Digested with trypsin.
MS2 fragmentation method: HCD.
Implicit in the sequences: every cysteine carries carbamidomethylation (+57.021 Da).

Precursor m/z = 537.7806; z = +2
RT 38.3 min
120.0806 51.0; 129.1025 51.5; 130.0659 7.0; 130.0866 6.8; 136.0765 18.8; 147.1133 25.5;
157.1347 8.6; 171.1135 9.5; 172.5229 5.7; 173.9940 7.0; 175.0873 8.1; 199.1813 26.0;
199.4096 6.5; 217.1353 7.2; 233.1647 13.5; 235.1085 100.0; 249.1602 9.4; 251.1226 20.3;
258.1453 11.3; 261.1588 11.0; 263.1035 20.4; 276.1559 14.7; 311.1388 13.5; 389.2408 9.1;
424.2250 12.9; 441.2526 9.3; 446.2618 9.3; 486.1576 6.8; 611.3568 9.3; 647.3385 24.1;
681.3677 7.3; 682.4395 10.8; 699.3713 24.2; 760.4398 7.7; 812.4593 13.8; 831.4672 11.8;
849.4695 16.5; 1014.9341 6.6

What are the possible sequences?
1. DFLYFIEK (0.99)

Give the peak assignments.
147.1133 (y1); 276.1559 (y2); 389.2408 (y3); 699.3713 (y5); 812.4593 (y6); 263.1035 (b2); 129.1025 (y1-H2O); 130.0866 (y1-NH3); 258.1453 (y2-H2O); 681.3677 (y5-H2O); 235.1085 (a2); 233.1647 (internal-FL-CO); 261.1588 (internal-FL); 311.1388 (internal-YF); 424.2250 (internal-FLY); 120.0806 (imm F); 136.0765 (imm Y)